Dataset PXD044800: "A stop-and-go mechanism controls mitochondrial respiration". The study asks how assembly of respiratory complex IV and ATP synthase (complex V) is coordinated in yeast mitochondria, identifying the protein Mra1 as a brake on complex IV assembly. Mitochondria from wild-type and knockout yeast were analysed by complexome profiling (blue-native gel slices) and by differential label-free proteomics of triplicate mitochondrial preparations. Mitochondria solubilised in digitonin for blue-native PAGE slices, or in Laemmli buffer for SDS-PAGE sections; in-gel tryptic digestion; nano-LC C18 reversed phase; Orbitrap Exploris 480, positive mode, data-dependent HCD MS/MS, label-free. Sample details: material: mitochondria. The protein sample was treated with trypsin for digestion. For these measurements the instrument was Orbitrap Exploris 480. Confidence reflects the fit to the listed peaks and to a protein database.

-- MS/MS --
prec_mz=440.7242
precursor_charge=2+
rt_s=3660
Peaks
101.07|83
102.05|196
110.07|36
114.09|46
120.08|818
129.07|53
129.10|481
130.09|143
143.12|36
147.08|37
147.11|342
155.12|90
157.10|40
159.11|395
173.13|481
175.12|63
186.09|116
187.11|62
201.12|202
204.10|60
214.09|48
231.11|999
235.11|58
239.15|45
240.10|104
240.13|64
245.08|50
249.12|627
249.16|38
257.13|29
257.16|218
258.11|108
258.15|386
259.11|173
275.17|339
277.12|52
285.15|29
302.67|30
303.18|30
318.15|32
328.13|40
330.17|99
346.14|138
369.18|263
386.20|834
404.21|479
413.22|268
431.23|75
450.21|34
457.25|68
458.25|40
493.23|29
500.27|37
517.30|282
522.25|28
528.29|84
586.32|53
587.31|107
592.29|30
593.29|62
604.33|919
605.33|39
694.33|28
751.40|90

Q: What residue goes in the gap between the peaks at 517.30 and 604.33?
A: A residue mass of 87.03, that of serine (S), matches the observed gap of 87.03.

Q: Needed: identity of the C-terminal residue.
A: Lysine (K)

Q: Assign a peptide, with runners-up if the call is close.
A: EFSIEQK (confidence 99%)

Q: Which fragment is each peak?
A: {"y5": 604.33, "y3-H2O": 386.20, "imm. F": 120.08, "a2": 249.12, "y1-H2O": 129.10, "internal SI-CO": 173.13, "y3": 404.21, "y2-NH3": 258.15, "y1": 147.11, "y2": 275.17, "y4": 517.30, "y2-H2O": 257.16, "internal SI": 201.12, "a1": 102.05, "b2-H2O": 259.11, "y1-NH3": 130.09, "b3-H2O": 346.14, "internal EQ": 258.11, "y5-NH3": 587.31, "internal EQ-H2O": 240.10, "internal SIE": 330.17, "y6": 751.40, "imm. Q": 101.07, "internal FS": 235.11, "y5-H2O": 586.32, "b2": 277.12, "y4-NH3": 500.27, "y5^2": 302.67}

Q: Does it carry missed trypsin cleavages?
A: The peptide contains none.

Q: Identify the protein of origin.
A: Mitochondrial escape protein 2 (YME2, P32843), residues 310 to 316.

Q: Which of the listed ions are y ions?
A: y1, y2, y3, y4, y5 and y6.

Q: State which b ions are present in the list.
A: b2.